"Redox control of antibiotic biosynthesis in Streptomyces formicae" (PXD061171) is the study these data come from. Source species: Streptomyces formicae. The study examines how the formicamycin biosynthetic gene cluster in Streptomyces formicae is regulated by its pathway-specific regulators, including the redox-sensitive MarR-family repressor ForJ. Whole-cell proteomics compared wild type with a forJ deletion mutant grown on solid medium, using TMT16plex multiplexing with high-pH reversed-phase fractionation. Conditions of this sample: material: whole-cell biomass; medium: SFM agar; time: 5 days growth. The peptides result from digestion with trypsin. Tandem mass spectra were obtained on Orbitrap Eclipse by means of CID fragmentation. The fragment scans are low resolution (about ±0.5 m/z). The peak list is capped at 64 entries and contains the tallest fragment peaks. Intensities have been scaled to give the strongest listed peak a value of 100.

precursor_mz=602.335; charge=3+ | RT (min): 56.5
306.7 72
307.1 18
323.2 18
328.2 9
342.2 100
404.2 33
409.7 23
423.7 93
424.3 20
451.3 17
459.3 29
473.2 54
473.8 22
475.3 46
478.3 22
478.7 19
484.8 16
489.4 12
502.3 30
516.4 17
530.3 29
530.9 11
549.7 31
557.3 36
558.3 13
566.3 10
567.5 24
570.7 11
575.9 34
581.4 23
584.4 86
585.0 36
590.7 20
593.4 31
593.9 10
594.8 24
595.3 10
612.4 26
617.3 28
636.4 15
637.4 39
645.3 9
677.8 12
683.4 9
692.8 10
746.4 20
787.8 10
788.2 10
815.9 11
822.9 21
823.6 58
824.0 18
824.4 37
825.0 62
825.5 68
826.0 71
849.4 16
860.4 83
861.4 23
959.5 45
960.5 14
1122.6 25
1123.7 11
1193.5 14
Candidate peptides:
1. [+304.2071]-VAHAYVNETIVER | firm
Chemical formula: C74[13C]7H130N20[15N]2O24
Theoretical neutral mass: 1803.9804 Da
Intensity explained: 47%
Taxon: Streptomyces formicae
Neutral mass: 1803.983 Da
Explained peaks:
mz,ion
306.7,b3^2
342.2,b4^2
404.2,b1
423.7,b5^2
473.2,b6^2
475.3,b2
516.4,y4
530.3,b7^2
584.4,a3
594.8,b8^2
612.4,b3
617.3,y5
636.4,b9-18^2
645.3,b9^2
683.4,b4
746.4,y6
815.9,b12^2
860.4,y7
861.4,y7 13C
959.5,y8
960.5,y8 13C
1122.6,y9
1123.7,y9 13C
1193.5,y10